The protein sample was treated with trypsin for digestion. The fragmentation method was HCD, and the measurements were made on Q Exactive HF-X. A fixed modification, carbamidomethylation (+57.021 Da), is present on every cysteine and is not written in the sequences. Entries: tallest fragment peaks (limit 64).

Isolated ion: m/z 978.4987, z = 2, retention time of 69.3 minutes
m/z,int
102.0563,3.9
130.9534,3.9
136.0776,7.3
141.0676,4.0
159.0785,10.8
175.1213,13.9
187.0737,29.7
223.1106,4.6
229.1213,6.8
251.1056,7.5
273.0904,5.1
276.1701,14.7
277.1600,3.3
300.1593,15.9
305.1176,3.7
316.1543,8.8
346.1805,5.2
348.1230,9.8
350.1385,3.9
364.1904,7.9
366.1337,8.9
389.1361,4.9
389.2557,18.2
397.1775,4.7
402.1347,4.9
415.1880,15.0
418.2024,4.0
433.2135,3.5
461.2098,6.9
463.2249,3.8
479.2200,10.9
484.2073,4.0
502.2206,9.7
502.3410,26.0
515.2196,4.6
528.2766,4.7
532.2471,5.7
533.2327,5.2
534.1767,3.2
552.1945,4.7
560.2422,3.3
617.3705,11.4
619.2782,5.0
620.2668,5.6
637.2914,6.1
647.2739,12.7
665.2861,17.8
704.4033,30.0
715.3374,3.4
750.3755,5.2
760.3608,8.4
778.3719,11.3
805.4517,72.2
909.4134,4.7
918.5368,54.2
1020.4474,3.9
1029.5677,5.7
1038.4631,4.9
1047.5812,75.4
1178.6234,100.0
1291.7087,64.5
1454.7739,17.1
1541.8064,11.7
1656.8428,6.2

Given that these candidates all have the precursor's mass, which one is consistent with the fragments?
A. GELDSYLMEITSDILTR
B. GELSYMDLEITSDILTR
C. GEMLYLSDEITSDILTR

It's A: GELDSYLMEITSDILTR. Ion matches (b and y): 22 for A, 14 for B and 12 for C.

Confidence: 0.99
Annotated peaks: 102.0563: immonium E, 136.0776: immonium Y, 159.0785: a_2, 175.1213: y_1, 187.0737: b_2, 223.1106: internal SY-CO, 229.1213: internal LD, 251.1056: internal SY, 276.1701: y_2, 277.1600: internal YL, 300.1593: b_3, 316.1543: internal LDS, 346.1805: internal SYL-H2O, 348.1230: internal DSY-H2O, 364.1904: internal SYL, 366.1337: internal DSY, 389.2557: y_3, 397.1775: b_4-H2O, 415.1880: b_4, 479.2200: internal LDSY, 484.2073: b_5-H2O, 502.2206: b_5, 502.3410: y_4, 617.3705: y_5, 637.2914: a_6, 647.2739: b_6-H2O, 665.2861: b_6, 704.4033: y_6, 750.3755: a_7, 760.3608: b_7-H2O, 778.3719: b_7, 805.4517: y_7, 909.4134: b_8, 918.5368: y_8, 1020.4474: b_9-H2O, 1029.5677: y_9-H2O, 1038.4631: b_9, 1047.5812: y_9, 1178.6234: y_10, 1291.7087: y_11, 1454.7739: y_12, 1541.8064: y_13, 1656.8428: y_14